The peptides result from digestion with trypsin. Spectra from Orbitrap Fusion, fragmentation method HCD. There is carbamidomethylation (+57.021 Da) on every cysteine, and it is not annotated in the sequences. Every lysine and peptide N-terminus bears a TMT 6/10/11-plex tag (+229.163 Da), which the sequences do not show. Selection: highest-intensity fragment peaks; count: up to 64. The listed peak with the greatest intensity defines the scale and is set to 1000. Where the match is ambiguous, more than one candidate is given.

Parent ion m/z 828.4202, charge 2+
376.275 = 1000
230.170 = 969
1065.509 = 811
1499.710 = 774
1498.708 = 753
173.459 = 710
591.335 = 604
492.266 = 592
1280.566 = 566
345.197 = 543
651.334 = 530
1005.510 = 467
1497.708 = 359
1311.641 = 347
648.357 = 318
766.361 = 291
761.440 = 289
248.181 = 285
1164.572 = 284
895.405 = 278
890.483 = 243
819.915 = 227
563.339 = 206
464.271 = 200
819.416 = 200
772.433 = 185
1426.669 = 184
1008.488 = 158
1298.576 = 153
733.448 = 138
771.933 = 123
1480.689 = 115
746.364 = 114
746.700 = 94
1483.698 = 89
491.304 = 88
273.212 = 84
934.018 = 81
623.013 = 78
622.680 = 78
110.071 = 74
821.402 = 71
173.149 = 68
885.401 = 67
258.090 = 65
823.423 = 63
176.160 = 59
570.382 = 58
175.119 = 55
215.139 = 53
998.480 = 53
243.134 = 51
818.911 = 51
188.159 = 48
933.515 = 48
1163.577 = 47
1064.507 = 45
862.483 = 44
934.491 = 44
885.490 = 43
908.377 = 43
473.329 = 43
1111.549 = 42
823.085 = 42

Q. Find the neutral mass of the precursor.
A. It comes to 1654.826 Da, via (m/z − 1.00728) × 2.

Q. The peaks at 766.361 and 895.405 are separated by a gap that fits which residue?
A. A gap of 129.044 fits glutamate (E), residue mass 129.043.

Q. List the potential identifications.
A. DFVGLEDCDK
Confidence: near certain, 99%
Close rivals: none close

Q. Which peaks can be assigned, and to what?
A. y1 376.275, y2 491.304, y3 651.334, y4 766.361, y5 895.405, y6 1008.488, y7 1065.509, y8 1164.572, y9 1311.641, b1 345.197, b2 492.266, b3 591.335, b4 648.357, b5 761.440, b6 890.483, b7 1005.510, b9 1280.566, a2 464.271, a3 563.339, a5 733.448, a6 862.483, parent-H2O++ 819.416, parent-NH3++ 819.915, int LE-CO 215.139, int LE 243.134, tag ion 230.170

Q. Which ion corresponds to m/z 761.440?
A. m/z: 761.440 | Ion: b5 | Description: the first 5 residues (DFVGL), charge 1+

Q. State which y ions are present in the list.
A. y1, y2, y3, y4, y5, y6, y7, y8 and y9.

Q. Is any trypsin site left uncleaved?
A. There are none.